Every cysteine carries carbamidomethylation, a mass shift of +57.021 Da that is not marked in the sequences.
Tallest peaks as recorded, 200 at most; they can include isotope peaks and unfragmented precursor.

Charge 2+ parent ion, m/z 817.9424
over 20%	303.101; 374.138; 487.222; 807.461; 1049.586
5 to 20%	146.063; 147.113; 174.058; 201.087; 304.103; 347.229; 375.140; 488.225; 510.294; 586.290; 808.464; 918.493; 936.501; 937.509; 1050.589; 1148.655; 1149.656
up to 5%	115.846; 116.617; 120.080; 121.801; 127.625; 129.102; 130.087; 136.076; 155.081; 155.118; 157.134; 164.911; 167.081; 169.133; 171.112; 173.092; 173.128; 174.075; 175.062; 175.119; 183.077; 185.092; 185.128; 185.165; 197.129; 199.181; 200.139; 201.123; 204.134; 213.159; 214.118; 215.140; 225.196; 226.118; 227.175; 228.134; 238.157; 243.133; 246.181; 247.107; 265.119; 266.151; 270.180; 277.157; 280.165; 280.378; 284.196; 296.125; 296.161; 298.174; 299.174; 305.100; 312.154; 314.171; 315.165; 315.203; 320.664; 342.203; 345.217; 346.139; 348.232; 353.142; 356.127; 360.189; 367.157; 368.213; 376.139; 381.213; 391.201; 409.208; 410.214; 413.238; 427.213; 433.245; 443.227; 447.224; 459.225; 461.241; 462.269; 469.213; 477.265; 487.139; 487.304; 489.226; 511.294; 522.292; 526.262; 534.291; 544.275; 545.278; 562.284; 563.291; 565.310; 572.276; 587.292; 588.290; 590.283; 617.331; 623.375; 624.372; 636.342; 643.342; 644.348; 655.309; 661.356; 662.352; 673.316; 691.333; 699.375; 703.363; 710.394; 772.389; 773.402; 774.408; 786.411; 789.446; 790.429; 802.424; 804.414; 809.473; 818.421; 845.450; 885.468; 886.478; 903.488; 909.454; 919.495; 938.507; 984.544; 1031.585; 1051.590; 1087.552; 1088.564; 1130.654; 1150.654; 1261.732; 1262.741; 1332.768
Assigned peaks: 374.138 is b3, 303.101 is b2, 487.222 is b4, 807.461 is y7, 1049.586 is y9, 174.058 is b1, 375.140 is b3 13C, 1148.655 is y10, 586.290 is b5, 936.501 is y8, 808.464 is y7 13C, 1050.589 is y9 13C, 488.225 is b4 13C, 1149.656 is y10 13C, 510.294 is y4, 347.229 is y3, 304.103 is b2 13C, 146.063 is a1, 937.509 is y8 13C, 918.493 is y8-H2O, 201.087 is int EA, 147.113 is y1, 461.241 is int PSLY, 213.159 is int LV, 298.174 is int PSL, 587.292 is b5 13C, 129.102 is y1-H2O, 280.165 is int PSL-H2O, 185.165 is int LV-CO, 1261.732 is y11, 346.139 is a3, 562.284 is int PSLYT, 130.087 is y1-NH3, 185.128 is int AL, 919.495 is y8-H2O 13C, 314.171 is int EAL, 1262.741 is y11 13C, 246.181 is y2, 173.128 is int SL-CO, 173.092 is int EA-CO, 243.133 is int LE, 185.092 is int PS, 789.446 is y7-H2O, 511.294 is y4 13C, 1051.590 is y9 13C2, 623.375 is y5, 136.076 is immonium Y, 284.196 is int ALV, 459.225 is a4, 167.081 is int PS-H2O, 661.356 is int PSLYTV, 1031.585 is y9-H2O, 489.226 is b4 13C2, 1150.654 is y10 13C2, 157.134 is int AL-CO, 1130.654 is y10-H2O, 296.161 is int EAL-H2O, 175.062 is b1 13C, 809.473 is y7 13C2, 938.507 is y8 13C2, 356.127 is b3-H2O, 215.140 is int LE-CO, 201.123 is int SL, 699.375 is b6, 342.203 is int VLE, 247.107 is int YT-H2O, 1332.768 is y12, 183.077 is int EA-H2O, 348.232 is y3 13C, 563.291 is int PSLYT 13C, 588.290 is b5 13C2, 413.238 is int EALV, 469.213 is b4-H2O, 790.429 is y7-NH3, 265.119 is int YT, 624.372 is y5 13C
Possible peptides:
#1 (+42.01)-MEALVLEPSLYTVK [0.99]
PTMs: acetylation on the N-terminus; Molecular formula: C75H123N15O23S; Calculated monoisotopic mass: 1633.8637 Da; Precursor mass error: +4.0 ppm; Intensity explained: 87%; Bond coverage: 12 of 13; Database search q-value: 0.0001

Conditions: The sample under study is from Taeniopygia guttata. Conditions of this sample: run type: fraction series; extract: RIPA buffer protein extract, SDS-PAGE in-gel tryptic digest. Digestion of the proteins employed trypsin. The fragmentation method was HCD, and the measurements were made on Q Exactive.